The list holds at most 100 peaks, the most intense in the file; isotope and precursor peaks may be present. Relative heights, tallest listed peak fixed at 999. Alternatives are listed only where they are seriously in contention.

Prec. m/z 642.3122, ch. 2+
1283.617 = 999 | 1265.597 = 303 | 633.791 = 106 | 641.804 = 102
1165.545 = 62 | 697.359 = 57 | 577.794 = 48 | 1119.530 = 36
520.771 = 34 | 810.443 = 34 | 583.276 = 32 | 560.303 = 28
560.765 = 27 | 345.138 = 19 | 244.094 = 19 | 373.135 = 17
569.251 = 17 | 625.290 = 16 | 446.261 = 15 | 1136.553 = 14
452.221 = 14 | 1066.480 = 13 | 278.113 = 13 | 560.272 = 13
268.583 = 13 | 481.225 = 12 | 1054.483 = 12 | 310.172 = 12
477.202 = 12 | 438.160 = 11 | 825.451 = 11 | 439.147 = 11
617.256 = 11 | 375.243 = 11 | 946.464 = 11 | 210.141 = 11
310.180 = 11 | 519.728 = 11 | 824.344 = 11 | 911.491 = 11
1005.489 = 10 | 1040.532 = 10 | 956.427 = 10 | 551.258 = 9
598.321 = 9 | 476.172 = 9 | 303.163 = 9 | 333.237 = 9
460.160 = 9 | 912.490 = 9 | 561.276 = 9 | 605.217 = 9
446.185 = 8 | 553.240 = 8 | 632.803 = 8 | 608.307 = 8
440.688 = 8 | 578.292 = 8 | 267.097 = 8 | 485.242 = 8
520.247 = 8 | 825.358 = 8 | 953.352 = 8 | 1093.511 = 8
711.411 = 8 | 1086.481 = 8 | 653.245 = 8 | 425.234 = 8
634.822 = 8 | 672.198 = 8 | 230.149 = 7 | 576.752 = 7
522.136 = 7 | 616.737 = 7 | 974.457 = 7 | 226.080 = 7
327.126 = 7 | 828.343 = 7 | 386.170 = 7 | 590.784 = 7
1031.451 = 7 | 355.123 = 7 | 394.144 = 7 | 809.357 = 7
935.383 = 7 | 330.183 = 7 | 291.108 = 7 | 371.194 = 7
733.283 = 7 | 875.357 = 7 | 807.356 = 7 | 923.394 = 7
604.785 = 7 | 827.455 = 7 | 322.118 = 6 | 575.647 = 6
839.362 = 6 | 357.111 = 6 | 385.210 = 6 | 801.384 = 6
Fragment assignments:
446.261 y4+
560.303 y5+
697.359 y6+
810.443 y7+
911.491 y8+
1040.532 y9+
520.771 y9++
577.794 y10++
244.094 b2+
373.135 b3+
477.202 b8++
1066.480 b9+
226.080 b2-H2O+
355.123 b3-H2O+
569.251 b5-H2O+
935.383 b8-H2O+
345.138 a3+
1283.617 precursor+
578.292 y10++ M+1
912.490 y8+ M+1
Peptide call: ENETLHNDIAK
Conf.: very high, 99%
PTMs: none
Formula: C53H86N16O21
Theoretical neutral mass: 1282.6153 Da
Precursor error: -4.3 ppm
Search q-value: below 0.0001
Organism: Saccharomyces cerevisiae

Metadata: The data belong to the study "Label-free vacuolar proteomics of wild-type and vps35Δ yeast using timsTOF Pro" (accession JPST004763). Taxon: Saccharomyces cerevisiae. Conditions of this sample: strain: BY4741; material: isolated vacuoles; genotype: vps35 deletion; time: stationary phase. Cleaved with trypsin. Instrument for these spectra: timsTOF Pro.